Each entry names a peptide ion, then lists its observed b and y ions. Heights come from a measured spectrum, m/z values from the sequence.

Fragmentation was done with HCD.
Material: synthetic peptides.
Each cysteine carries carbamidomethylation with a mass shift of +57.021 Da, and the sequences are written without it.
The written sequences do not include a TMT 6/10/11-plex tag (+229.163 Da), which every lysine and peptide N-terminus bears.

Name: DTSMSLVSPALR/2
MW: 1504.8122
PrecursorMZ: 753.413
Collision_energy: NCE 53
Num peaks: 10
175.119 100 y1+
288.203 10 y2+
345.197 65 b1+
446.245 31 b2+
456.293 15 y4+
533.277 55 b3+
543.325 5 y5+
664.317 34 b4+
751.349 39 b5+
864.433 6 b6+

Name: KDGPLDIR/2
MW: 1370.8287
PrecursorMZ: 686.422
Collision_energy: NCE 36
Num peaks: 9
175.119 28 y1+
288.203 100 y2+
403.230 1 y3+
428.768 1 b4++
485.310 1 b5++
542.824 16 b6++
587.428 6 b1+
599.366 1 b7++
670.388 23 y6+

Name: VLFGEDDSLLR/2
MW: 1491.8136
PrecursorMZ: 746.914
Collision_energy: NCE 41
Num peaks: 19
175.119 89 y1+
288.203 10 y2+
329.239 88 b1+
401.287 7 y3+
442.323 52 b2+
488.319 100 y4+
589.391 24 b3+
603.346 47 y5+
646.413 15 b4+
718.373 10 y6+
775.455 12 b5+
847.416 2 y7+
890.482 12 b6+
904.437 12 y8+
1005.509 26 b7+
1051.505 14 y9+
1092.541 16 b8+
1164.589 16 y10+
1205.625 3 b9+

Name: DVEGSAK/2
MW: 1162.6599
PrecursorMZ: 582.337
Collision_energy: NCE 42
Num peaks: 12
345.197 100 b1+
376.276 37 y1+
444.266 32 b2+
447.313 18 y2+
534.345 14 y3+
573.308 47 b3+
591.366 52 y4+
630.330 19 b4+
717.362 23 b5+
720.409 29 y5+
788.399 15 b6+
819.477 35 y6+

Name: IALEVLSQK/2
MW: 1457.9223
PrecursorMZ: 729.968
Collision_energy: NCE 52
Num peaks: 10
343.254 100 b1+
376.276 25 y1+
414.291 98 b2+
504.334 7 y2+
527.375 40 b3+
591.366 11 y3+
656.418 49 b4+
704.450 4 y4+
755.486 8 b5+
803.519 1 y5+

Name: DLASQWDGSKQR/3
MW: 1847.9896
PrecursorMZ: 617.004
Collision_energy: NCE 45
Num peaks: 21
175.119 44 y1+
303.178 8 y2+
330.721 1 y3++
345.197 100 b1+
402.748 42 y5++
458.281 62 b2+
529.318 59 b3+
553.301 2 y7++
616.350 32 b4+
660.847 2 y9++
696.365 1 y10++
744.409 19 b5+
804.489 20 y5+
919.516 7 y6+
930.488 3 b6+
1045.515 10 b7+
1102.537 2 b8+
1105.595 6 y7+
1189.569 2 b9+
1233.654 2 y8+
1320.686 3 y9+

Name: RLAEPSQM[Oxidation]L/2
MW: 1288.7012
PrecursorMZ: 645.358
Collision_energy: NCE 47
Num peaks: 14
132.102 22 y1+
279.137 15 y2+
350.221 100 b4++
386.271 49 b1+
398.748 69 b5++
442.264 44 b6++
499.355 11 b2+
506.293 36 b7++
570.393 22 b3+
579.811 2 b8++
699.435 61 b4+
796.488 6 b5+
883.520 24 b6+
1011.578 11 b7+

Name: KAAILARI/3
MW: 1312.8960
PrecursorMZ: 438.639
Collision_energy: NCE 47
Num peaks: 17
132.102 3 y1+
288.203 4 y2+
294.218 11 b1++
329.736 36 b2++
359.240 15 y3+
365.255 100 b3++
421.797 48 b4++
472.324 14 y4+
478.339 11 b5++
513.857 5 b6++
585.408 2 y5+
587.428 2 b1+
656.445 4 y6+
658.465 5 b2+
727.482 5 y7+
729.502 8 b3+
842.586 3 b4+

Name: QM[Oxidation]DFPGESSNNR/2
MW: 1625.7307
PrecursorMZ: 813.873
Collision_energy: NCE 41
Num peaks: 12
175.119 33 y1+
289.162 3 y2+
358.229 46 b1+
403.205 4 y3+
490.237 12 y4+
577.269 35 y5+
620.291 22 b3+
763.333 6 y7+
767.360 13 b4+
860.386 49 y8+
1007.454 100 y9+
1122.481 15 y10+

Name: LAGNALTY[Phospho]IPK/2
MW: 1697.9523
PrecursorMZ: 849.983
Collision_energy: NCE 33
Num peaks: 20
343.254 26 b1+
376.276 10 y1+
414.291 21 b2+
471.313 8 b3+
473.328 100 y2+
585.356 17 b4+
586.413 12 y3+
656.393 23 b5+
769.477 22 b6+
829.442 10 y4+
870.525 13 b7+
930.490 17 y5+
1043.574 12 y6+
1113.554 16 b8+
1114.611 7 y7+
1226.638 30 b9+
1228.654 3 y8+
1285.675 8 y9+
1323.691 1 b10+
1356.713 9 y10+

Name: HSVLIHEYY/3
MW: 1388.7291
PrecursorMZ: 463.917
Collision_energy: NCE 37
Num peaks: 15
182.081 21 y1+
184.118 13 b1++
227.634 9 b2++
277.168 6 b3++
333.710 17 b4++
345.145 5 y2+
367.229 42 b1+
390.252 4 b5++
454.261 44 b2+
458.782 9 b6++
523.303 7 b7++
553.330 48 b3+
611.246 7 y4+
666.414 100 b4+
779.498 74 b5+

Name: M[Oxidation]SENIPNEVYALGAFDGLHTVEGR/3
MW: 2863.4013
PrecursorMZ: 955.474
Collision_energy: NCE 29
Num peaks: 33
175.119 4 y1+
232.140 11 y2+
349.683 3 y6++
361.183 6 y3+
377.206 2 b1+
434.735 6 y8++
460.251 5 y4+
492.249 2 y9++
561.299 9 y5+
565.783 4 y10++
593.280 2 b3+
601.302 3 y11++
629.812 8 y12++
686.354 4 y13++
698.358 10 y6+
707.323 16 b4+
721.873 3 y14++
803.405 3 y15++
811.442 2 y7+
820.407 100 b5+
868.464 26 y8+
983.490 12 y9+
1031.503 4 b7+
1130.559 16 y10+
1160.546 14 b8+
1201.596 12 y11+
1258.617 49 y12+
1259.614 56 b9+
1371.702 18 y13+
1442.739 12 y14+
1493.714 3 b11+
1605.802 10 y15+
1606.798 15 b12+

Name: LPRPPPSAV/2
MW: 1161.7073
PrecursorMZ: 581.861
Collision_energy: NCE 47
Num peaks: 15
118.086 7 y1+
189.123 7 y2+
276.155 3 y3+
343.254 100 b1+
347.234 5 b4++
373.208 22 y4+
395.760 6 b5++
444.287 5 b6++
470.261 83 y5+
487.803 2 b7++
523.321 2 b8++
567.314 61 y6+
596.408 5 b3+
723.415 2 y7+
820.468 19 y8+